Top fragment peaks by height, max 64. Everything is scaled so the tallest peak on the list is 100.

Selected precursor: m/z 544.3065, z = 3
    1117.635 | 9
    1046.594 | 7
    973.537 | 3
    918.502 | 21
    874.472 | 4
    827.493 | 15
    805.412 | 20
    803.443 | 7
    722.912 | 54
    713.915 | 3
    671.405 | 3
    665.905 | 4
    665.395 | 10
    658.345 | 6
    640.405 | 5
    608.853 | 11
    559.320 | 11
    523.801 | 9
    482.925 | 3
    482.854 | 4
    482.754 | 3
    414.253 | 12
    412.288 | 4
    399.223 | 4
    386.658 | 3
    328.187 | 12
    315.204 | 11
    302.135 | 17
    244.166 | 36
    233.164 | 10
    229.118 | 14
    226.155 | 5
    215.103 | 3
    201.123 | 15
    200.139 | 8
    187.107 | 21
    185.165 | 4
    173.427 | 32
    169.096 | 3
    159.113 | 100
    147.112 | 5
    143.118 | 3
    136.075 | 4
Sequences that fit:
- SVDLVAKLFDEVAPK (99%)
Modifications: none | Error: -0.1 ppm | Share of listed intensity explained: 77% | Bond coverage: 11 of 14 | Precursor neutral mass: 1629.898 Da | Stretches of unproven order: S1-V2, D10-V12
Peaks accounted for:
m/z 147.112: y1
m/z 159.113: a2
m/z 169.096: b2-H2O
m/z 187.107: b2
m/z 200.139: int(AK)
m/z 201.123: int(DL-CO)
m/z 215.103: int(VD)
m/z 226.155: y2-H2O
m/z 229.118: int(DL)
m/z 244.166: y2
m/z 302.135: b3
m/z 315.204: y3
m/z 328.187: int(VDL)
m/z 399.223: int(DLVA)
m/z 523.801: y9^2+
m/z 559.320: y10^2+
m/z 608.853: y11^2+
m/z 658.345: y6
m/z 665.395: y12^2+
m/z 713.915: y13-H2O^2+
m/z 722.912: y13^2+
m/z 805.412: y7
m/z 918.502: y8
m/z 1046.594: y9
m/z 1117.635: y10

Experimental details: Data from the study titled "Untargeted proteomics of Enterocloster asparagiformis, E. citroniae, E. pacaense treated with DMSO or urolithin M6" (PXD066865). Recorded for this sample: material: cell lysate; treatment: vehicle (DMSO); time: 4 h. The protease here was trypsin. The instrument in this experiment was Orbitrap Fusion.